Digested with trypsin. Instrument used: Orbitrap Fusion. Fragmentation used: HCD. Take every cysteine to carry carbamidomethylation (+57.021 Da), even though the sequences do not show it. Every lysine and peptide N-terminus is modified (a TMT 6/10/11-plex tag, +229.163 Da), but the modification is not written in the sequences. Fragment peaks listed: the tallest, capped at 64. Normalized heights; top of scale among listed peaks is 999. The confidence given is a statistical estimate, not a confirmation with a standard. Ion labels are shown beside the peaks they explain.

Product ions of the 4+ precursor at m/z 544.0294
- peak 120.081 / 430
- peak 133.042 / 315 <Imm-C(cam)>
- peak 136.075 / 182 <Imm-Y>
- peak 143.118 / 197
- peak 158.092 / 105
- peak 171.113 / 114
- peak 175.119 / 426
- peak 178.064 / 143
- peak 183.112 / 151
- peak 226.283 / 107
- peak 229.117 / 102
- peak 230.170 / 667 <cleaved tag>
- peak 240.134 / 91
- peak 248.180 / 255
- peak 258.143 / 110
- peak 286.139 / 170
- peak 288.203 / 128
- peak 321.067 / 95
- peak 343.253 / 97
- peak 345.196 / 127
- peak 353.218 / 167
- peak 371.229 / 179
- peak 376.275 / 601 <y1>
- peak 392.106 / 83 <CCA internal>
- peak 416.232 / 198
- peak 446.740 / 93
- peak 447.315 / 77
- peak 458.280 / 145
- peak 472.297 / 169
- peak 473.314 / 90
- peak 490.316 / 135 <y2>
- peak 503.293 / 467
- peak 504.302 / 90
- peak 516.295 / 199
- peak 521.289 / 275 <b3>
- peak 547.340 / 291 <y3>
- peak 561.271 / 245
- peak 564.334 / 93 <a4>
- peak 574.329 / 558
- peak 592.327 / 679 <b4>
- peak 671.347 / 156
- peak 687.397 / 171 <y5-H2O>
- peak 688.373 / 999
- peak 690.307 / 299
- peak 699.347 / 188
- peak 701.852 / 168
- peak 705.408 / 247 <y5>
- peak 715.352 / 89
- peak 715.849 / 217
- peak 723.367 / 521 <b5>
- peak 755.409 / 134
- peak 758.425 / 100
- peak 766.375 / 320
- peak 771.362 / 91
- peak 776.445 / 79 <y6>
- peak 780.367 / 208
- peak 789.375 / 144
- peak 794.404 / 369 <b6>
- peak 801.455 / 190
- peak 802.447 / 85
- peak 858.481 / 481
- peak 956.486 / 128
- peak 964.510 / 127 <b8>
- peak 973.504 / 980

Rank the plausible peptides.
YGAAMALGICCAGTGNK (confidence 99%)